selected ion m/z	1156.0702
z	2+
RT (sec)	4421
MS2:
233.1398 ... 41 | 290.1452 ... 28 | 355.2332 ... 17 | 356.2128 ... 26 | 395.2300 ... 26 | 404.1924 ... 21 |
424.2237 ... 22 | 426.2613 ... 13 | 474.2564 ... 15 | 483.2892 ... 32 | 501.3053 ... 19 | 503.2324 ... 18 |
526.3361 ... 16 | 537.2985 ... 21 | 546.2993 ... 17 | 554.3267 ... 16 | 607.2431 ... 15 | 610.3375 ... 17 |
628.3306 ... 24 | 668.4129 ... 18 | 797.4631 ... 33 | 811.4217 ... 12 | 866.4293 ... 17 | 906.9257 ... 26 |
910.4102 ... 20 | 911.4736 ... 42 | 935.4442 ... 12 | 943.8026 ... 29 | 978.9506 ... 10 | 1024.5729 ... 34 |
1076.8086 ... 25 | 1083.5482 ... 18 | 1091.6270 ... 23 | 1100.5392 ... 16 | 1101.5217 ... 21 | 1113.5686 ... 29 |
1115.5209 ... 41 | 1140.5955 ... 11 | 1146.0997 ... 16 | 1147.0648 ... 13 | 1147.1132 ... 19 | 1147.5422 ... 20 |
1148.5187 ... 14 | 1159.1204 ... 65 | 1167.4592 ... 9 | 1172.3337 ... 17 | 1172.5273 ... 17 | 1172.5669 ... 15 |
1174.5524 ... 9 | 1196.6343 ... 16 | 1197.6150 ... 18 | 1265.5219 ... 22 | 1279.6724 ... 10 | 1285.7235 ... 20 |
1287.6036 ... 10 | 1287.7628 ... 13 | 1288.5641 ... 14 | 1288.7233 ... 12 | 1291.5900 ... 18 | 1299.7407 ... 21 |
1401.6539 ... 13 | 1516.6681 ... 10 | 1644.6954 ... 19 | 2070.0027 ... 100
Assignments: 355.23 -> b3; 395.23 -> b4-NH3; 483.29 -> b5; 526.34 -> a6; 537.30 -> b6-NH3; 546.30 -> y5; 554.33 -> b6; 911.47 -> b9; 978.95 -> y19^2; 1024.57 -> b10; 1115.52 -> y10; 1147.06 -> precursor-H2O^2; 1147.54 -> precursor-NH3^2; 1172.53 -> y11; 1196.63 -> b12; 1644.70 -> y15; 2070.00 -> y20
Peptide call: IQIGAAIEDLDGPPEDMSVQGR
Confidence in the match: very likely
Mods: none; Elemental formula: C97H159N27O36S; Theoretical neutral mass: 2310.1162 Da; Precursor error: +4.2 ppm; Intensity explained: 33%; Backbone bonds with an ion: 10 of 21; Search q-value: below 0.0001; From protein: Cell shape-determining protein MreB (mreB, A0A1B2TXW2); Taxon: Flavobacterium johnsoniae; Order taken from the database: I1-Q2, G4-A5, E8-D9, P13-M17, S18-R22

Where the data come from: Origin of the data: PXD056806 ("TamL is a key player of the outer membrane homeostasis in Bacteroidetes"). This one is from Flavobacterium johnsoniae. Sample conditions: medium: CYE medium. Digestion: trypsin. MS/MS acquired on timsTOF Pro.